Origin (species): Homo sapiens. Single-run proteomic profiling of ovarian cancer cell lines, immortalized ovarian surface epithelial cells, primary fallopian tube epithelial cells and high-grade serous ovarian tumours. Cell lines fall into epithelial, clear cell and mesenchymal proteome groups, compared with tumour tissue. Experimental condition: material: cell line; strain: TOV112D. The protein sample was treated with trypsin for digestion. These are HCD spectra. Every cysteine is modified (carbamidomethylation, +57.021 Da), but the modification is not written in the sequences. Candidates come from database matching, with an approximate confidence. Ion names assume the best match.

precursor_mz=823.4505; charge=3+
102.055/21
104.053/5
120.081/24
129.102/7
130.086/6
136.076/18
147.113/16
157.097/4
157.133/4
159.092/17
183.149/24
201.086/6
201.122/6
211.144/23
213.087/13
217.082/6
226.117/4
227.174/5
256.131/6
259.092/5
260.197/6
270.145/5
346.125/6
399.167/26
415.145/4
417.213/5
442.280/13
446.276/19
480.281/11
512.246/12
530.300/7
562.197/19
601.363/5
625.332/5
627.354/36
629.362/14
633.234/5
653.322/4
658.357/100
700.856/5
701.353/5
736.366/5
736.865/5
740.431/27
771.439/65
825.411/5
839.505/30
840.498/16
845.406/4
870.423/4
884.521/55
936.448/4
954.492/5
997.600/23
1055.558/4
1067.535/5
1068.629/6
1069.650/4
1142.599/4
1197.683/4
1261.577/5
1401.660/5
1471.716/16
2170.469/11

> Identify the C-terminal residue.
K, lysine.

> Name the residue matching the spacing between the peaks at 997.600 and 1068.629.
The gap amounts to 71.029; the matching residue is alanine (A) at residue mass 71.037.

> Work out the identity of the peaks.
147.113 [y1 +K] | 260.197 [y2 +L] | 446.276 [y3 +W] | 658.357 [y5 +PD] | 771.439 [y6 +L] | 884.521 [y7 +L] | 997.600 [y8 +L] | 1068.629 [y9 +A] | 1197.683 [y10 +E] | 211.144 [b2 +PL] | 480.281 [b5 +PTA] | 627.354 [b6 +F] | 740.431 [b7 +L] | 839.505 [b8 +V] | 1055.558 [b10 +DT] | 1142.599 [b11 +S] | 1471.716 [b14 +EEA] | 129.102 [y1-H2O] | 130.086 [y1-NH3] | 183.149 [a2] | 201.086 [int EA] | 213.087 [int PD] | 217.082 [int DT] | 227.174 [int LL] | 259.092 [int EE] | 270.145 [int PTA] | 346.125 [int SEE] | 399.167 [int PDW] | 417.213 [int PTAF] | 512.246 [int LPDW] | 530.300 [int PTAFL] | 629.362 [int PTAFLV] | 102.055 [Imm-E] | 120.081 [Imm-F] | 159.092 [Imm-W]

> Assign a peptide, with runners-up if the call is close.
1) PLPTAFLVDTSEEALLLPDWLK	99%